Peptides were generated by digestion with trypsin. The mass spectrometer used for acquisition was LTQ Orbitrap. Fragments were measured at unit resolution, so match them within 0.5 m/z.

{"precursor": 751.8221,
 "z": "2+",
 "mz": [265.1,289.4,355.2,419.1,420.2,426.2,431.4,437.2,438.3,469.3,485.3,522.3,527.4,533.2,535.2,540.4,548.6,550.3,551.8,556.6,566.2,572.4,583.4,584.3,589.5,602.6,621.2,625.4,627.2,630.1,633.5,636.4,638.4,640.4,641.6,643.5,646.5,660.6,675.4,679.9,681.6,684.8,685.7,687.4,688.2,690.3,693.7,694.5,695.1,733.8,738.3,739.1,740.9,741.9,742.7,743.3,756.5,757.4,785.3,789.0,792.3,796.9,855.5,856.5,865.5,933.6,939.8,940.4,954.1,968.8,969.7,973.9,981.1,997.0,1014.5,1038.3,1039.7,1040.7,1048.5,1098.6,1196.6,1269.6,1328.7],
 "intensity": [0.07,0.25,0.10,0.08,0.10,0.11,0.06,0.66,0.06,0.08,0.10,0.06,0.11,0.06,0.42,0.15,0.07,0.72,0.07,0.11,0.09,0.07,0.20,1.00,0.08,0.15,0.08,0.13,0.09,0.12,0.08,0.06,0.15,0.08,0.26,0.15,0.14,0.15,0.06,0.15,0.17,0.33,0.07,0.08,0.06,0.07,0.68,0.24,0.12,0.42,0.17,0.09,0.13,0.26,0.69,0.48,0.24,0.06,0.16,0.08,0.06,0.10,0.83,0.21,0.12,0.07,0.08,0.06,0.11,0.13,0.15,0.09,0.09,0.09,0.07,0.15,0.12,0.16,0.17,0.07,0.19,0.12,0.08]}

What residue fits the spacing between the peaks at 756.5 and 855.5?
The gap equals 99.0 and corresponds to valine (V), which has a residue mass of 99.1.

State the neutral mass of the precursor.
Subtract 1.00728 from the m/z and multiply the result by 2: 1501.630 Da.

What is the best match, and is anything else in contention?
[Gln->pyro-Glu]-QQS[Phospho]QLVGDGTHGGR
P(correct): 99%

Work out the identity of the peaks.
m/z 426.2: y4
m/z 437.2: b4-H3PO4
m/z 438.3: b4-H3PO4 13C
m/z 527.4: y5
m/z 535.2: b4
m/z 550.3: b5-H3PO4
m/z 583.4: y12-H3PO4^2+
m/z 584.3: y6
m/z 636.4: b12^2+
m/z 687.4: y13-H2O^2+
m/z 742.7: parent-H2O^2+
m/z 756.5: y8
m/z 757.4: y8 13C
m/z 855.5: y9
m/z 856.5: y9 13C
m/z 1328.7: b13

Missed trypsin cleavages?
Count: 0.